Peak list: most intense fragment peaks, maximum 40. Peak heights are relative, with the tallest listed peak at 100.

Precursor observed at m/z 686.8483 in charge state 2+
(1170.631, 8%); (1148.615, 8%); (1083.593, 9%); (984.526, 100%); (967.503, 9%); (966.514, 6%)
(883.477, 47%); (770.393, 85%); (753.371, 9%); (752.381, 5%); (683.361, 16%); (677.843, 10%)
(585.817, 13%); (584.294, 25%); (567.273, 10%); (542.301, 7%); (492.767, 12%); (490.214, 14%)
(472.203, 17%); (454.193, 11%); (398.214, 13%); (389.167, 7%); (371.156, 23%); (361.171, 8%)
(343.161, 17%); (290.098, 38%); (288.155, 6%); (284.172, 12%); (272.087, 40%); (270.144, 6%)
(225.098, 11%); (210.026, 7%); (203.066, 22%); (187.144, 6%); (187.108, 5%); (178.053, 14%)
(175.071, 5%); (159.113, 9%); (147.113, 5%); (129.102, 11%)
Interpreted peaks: 147.11 y1; 284.17 y2; 398.21 y3; 584.29 y4; 683.36 y5; 770.39 y6; 883.48 y7; 984.53 y8; 492.77 y8^2+; 1083.59 y9; 542.30 y9^2+; 1170.63 y10; 585.82 y10^2+; 203.07 b2; 290.10 b3; 389.17 b4; 490.21 b5; 129.10 y1-18; 567.27 y4-17; 752.38 y6-18; 753.37 y6-17; 966.51 y8-18; 967.50 y8-17; 272.09 b3-18; 371.16 b4-18; 472.20 b5-18; 175.07 a2; 361.17 a4; 677.84 prec-18^2+; 159.11 internal SV-28; 187.11 internal SV; 270.14 internal SVT-18; 288.16 internal SVT
First choice: SDSVTISVWNHK
Confidence: secure
Formula: C60H93N17O20 | Precursor mass error: +2.7 ppm | Bond coverage: 10 of 11 | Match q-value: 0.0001 | Protein: E3 ubiquitin-protein ligase SMURF2 (SMURF2, Q9HAU4) | Species: Homo sapiens | Order not fixed by the main ion series: S1-D2

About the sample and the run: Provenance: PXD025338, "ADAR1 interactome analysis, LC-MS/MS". Sample origin: Homo sapiens. Experimental condition: strain: HEK-293T; material: cells. Enzyme: trypsin. Instrument and fragmentation method: Q Exactive, HCD.